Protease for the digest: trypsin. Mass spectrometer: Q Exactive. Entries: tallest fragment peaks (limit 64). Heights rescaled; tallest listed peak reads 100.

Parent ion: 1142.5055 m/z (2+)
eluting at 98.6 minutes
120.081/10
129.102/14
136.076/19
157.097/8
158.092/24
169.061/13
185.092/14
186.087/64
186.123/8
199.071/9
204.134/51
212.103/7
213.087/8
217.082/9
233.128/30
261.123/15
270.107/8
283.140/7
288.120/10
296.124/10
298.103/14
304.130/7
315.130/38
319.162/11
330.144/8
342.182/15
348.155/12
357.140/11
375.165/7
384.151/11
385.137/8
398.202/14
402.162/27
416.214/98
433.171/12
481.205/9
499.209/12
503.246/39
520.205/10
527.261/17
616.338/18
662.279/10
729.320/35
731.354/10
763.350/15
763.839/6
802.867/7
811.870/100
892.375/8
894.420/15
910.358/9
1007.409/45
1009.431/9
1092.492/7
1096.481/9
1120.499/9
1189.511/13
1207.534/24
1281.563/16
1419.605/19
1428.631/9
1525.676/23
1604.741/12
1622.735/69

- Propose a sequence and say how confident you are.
  - NAESPYPPFGGASDYDLSPDGK: 99%

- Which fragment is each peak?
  {"imm(F)": 120.08, "y1-H2O": 129.10, "imm(Y)": 136.08, "internal SP-CO": 157.10, "a2": 158.09, "b2-NH3": 169.06, "internal SP": 185.09, "b2": 186.09, "y2-H2O": 186.12, "internal ES-H2O": 199.07, "y2": 204.13, "internal PD": 213.09, "internal ES": 217.08, "internal PY-CO": 233.13, "internal PY": 261.12, "internal PDG": 270.11, "internal AES": 288.12, "b3-NH3": 298.10, "b3": 315.13, "y3": 319.16, "internal SPY-H2O": 330.14, "internal PPF": 342.18, "internal SPY": 348.16, "internal SPDG": 357.14, "b4-H2O": 384.15, "b4-NH3": 385.14, "y4-H2O": 398.20, "b4": 402.16, "y4": 416.21, "b5-H2O": 481.21, "y5": 503.25, "internal PPFGGA": 527.26, "b6": 662.28, "y7": 731.35, "y15(2+)": 763.35, "y16-H2O(2+)": 802.87, "y16(2+)": 811.87, "y8": 894.42, "y10": 1096.48, "y13": 1281.56, "y14": 1428.63, "y15": 1525.68, "y16": 1622.74}

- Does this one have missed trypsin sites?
  It has none.

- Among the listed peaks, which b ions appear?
  b2, b3, b4 and b6.

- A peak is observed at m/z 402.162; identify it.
  The signal at m/z 402.162 corresponds to b4, namely the first 4 residues (NAES), charge 1+.

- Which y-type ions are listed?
  y2, y3, y4, y5, y7, y8, y10, y13, y14, y15 and y16.